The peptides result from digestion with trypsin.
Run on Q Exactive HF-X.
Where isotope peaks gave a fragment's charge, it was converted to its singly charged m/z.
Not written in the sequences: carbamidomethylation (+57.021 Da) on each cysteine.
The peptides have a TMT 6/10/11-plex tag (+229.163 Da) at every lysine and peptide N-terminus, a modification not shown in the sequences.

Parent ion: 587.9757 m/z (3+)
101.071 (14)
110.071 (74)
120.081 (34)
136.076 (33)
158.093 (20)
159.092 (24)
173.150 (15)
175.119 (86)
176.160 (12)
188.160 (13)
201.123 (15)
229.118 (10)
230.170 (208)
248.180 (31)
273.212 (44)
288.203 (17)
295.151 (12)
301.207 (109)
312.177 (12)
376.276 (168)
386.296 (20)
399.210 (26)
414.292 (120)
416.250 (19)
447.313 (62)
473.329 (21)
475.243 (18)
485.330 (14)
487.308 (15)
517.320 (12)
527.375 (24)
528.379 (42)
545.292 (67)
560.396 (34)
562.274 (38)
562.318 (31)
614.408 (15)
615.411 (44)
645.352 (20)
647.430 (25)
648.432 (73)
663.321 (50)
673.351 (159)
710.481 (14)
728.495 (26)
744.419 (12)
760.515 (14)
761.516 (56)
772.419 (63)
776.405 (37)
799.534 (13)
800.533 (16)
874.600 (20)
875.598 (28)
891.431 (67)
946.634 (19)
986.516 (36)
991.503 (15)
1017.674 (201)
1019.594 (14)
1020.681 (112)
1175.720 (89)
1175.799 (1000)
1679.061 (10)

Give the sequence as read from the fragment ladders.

Precursor (3+) at m/z 587.9757: neutral mass 1760.905 Da.

y ladder, starting at 19.018 for water plus a proton, read from the C-terminus:
y1 175.119: +156.101 = R
y2 312.177: +137.058 = H
y3 399.210: +87.033 = S
y4 562.274: +163.064 = Y
y5 663.321: +101.047 = T
y6 776.405: +113.084 = L/I
y7 891.431: +115.026 = D
Gap between the last y ion and the whole peptide (MH+): 870.48 = a gap of unknown composition

The b series goes from the N-terminus, and its starting value is a proton (1.007):
b1 416.250: +415.243 = W with the terminal +229.16
b2 545.292: +129.042 = E
b3 673.351: +128.059 = Q
b4 772.419: +99.068 = V
b6 986.516: +214.097 = a gap consistent with D + V

The complement of y 891.431 lies 99.07 from b 772.419: V

The peptide in the match is WEQVVDLTYSHR, at 1760.905 Da by calculation. Caveat: nothing in these steps tells L from I.

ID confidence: confident
Assignments: y1 (175.119), y2 (312.177), y3 (399.210), y4 (562.274), y5 (663.321), y6 (776.405), y7 (891.431), b1 (416.250), b2 (545.292), b3 (673.351), b4 (772.419), b6 (986.516), y1-NH3 (158.093), y2-NH3 (295.151), a3 (645.352), a4 (744.419), imm. Q (101.071), imm. H (110.071), imm. Y (136.076), imm. W (159.092), tag ion (230.170)